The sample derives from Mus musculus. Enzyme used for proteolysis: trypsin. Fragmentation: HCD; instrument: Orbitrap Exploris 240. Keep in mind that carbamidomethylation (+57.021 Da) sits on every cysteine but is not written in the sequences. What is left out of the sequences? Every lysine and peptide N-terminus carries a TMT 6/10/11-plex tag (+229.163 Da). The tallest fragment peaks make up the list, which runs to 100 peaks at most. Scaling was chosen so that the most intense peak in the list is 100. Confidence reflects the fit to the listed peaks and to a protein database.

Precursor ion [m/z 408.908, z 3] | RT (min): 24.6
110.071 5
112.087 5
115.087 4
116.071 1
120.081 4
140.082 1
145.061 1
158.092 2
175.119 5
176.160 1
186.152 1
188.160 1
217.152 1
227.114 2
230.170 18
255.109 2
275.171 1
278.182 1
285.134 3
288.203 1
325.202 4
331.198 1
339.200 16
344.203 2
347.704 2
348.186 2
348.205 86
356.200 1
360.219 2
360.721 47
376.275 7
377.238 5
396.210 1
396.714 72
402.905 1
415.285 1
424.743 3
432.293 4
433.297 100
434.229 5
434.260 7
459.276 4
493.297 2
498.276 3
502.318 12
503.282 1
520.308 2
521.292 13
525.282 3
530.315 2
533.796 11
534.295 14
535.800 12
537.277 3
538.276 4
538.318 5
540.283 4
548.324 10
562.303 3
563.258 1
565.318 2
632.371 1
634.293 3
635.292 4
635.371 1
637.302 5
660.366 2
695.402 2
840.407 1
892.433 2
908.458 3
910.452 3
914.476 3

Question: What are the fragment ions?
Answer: 376.275 y1 | 433.297 y2 | 217.152 y2(2+) | 548.324 y3 | 424.743 y6(2+) | 377.238 b1 | 434.260 b2 | 521.292 b3 | 339.200 b4(2+) | 396.714 b5(2+) | 415.285 y2-H2O | 530.315 y3-H2O | 344.203 y4-NH3(2+) | 503.282 b3-H2O | 660.366 b4-NH3 | 493.297 a3 | 402.905 parent-H2O(3+) | 145.061 internal GS | 112.087 imm R-NH3 | 120.081 imm F | 230.170 whole tag

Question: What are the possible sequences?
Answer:
* FGSRN[Deamidated]GK (99%)

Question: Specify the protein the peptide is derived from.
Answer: Peptidyl-prolyl cis-trans isomerase A (Ppia, P17742), residues 145 to 151.

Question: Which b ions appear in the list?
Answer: b1, b2, b3, b4 and b5.

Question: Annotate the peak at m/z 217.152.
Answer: m/z 217.152: y2(2+), the last 2 residues (GK), charge 2+.

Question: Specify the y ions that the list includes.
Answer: y1, y2, y3 and y6.